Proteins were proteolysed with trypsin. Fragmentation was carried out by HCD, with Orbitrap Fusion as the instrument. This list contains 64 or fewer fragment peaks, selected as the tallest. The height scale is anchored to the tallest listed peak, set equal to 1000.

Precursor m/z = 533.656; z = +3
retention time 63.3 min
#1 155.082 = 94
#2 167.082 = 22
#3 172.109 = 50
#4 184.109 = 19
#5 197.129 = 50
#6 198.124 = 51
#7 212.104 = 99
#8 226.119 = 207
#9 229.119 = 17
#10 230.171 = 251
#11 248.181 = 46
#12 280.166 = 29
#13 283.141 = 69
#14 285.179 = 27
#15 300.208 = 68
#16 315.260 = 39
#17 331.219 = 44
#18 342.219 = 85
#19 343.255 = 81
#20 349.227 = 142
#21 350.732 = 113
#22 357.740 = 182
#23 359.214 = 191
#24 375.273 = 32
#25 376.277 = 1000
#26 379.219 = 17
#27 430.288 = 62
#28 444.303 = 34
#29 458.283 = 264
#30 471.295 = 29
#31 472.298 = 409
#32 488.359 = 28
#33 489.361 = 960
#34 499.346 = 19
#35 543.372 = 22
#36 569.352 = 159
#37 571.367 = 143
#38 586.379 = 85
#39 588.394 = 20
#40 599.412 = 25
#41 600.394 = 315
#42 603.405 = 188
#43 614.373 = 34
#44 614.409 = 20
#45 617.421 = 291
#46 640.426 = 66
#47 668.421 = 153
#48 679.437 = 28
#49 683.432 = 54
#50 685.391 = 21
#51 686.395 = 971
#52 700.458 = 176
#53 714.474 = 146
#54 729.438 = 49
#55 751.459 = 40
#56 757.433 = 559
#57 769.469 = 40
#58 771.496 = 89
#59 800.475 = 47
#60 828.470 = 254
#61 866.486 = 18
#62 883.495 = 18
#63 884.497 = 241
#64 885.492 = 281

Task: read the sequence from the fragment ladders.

The uncharged mass of the precursor at m/z 533.656 (3+) is 1597.946 Da.

y-ion ladder, read starting at the C-terminus, from H2O plus a proton (19.018):
y1 376.277: +357.259 = K(+229.16)
y2 489.361: +113.084 = L/I
y3 617.421: +128.060 = Q
y4 714.474: +97.053 = P
y5 771.496: +57.022 = G
Subtract the last y ion from the whole peptide (MH+): 827.46 = a gap, left open

b ladder, starting at 1.007 for a proton, read from the N-terminus:
b1 359.214: +358.207 = E with the terminal +229.16
b2 458.283: +99.069 = V
b3 571.367: +113.084 = L/I
b4 686.395: +115.028 = D
b5 757.433: +71.038 = A
b6 828.470: +71.037 = A
b7 885.492: +57.022 = G

Match = (tmt)-EVLDAAGPQLK(tmt), mass (calc.) = 1597.945 Da. The steps do not tell L from I, so the letters chosen there are not shown by the ladders.

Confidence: confident
Peaks accounted for:
internal GP: 155.082
internal PQ-CO: 198.124
internal PQ: 226.119
internal LD: 229.119
whole tag: 230.171
internal GPQ: 283.141
a1: 331.219
y4-NH3++: 349.227
y4++: 357.740
b1: 359.214
y1: 376.277
a2: 430.288
b2: 458.283
y2: 489.361
a3: 543.372
b3: 571.367
y3-H2O: 599.412
y3-NH3: 600.394
y3: 617.421
b4: 686.395
y4: 714.474
a5: 729.438
b5: 757.433
y5: 771.496
a6: 800.475
b6: 828.470
b7: 885.492